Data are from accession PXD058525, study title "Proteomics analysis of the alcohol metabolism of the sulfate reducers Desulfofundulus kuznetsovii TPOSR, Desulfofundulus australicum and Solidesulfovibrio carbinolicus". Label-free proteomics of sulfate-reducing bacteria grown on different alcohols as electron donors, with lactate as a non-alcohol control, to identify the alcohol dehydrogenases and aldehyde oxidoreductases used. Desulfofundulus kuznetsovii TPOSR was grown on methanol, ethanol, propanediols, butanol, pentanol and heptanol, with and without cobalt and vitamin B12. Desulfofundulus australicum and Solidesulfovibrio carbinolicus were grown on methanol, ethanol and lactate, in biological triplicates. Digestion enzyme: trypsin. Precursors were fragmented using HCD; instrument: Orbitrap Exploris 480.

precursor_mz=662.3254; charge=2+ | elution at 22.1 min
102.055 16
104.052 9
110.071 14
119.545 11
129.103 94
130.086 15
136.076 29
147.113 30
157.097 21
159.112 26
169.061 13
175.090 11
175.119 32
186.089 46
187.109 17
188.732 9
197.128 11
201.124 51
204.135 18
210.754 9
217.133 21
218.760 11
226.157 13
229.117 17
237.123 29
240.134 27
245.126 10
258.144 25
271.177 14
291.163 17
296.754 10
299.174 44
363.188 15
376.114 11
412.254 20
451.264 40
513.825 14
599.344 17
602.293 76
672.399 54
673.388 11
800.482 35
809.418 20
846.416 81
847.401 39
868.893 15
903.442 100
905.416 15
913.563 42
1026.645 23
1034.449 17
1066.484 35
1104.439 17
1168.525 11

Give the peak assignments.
[(175.119, "y1"), (602.293, "y5"), (846.416, "y7"), (903.442, "y8"), (1066.484, "y9"), (157.097, "b2"), (258.144, "b3"), (245.126, "y2-NH3"), (240.134, "b3-H2O"), (129.103, "a2"), (102.055, "imm. E"), (136.076, "imm. Y")]

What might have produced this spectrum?
GVTYGPFPENSR
Probability: 99%
Other possibilities: none found

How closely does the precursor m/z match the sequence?
With a calculated m/z of 662.3200, the error comes to +8.1 ppm.